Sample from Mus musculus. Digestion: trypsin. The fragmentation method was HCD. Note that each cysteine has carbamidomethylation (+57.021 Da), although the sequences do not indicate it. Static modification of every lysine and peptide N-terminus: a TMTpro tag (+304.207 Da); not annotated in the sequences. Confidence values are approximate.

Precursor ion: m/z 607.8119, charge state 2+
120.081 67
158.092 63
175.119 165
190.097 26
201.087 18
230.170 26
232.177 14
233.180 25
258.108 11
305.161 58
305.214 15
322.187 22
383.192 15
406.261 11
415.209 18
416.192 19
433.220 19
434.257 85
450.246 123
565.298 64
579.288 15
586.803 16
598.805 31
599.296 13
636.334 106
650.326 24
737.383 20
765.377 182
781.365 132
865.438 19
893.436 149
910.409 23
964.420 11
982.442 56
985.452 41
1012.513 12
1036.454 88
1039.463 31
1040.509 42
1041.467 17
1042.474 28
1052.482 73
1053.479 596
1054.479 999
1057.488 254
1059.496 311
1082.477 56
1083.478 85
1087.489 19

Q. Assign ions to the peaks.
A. 120.081: immonium F, 158.092: y1-NH3, 175.119: y1, 305.161: y2-NH3, 305.214: tag ion, 322.187: y2, 406.261: a1, 433.220: y3-NH3, 434.257: b1, 450.246: y3, 565.298: b2, 579.288: y4, 598.805: prec-H2O++, 599.296: prec-NH3++, 636.334: b3, 650.326: y5, 737.383: a4, 765.377: b4, 781.365: y6, 865.438: a5, 893.436: b5, 1012.513: a6, 1040.509: b6

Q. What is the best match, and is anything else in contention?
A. EMAEQFR - 0.99

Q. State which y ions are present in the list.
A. y1, y2, y3, y4, y5 and y6.

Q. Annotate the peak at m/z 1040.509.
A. The identity of the m/z 1040.509 peak is b6: the first 6 residues (EMAEQF), charge 1+.

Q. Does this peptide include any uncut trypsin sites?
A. None.

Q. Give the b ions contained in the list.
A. b1, b2, b3, b4, b5 and b6.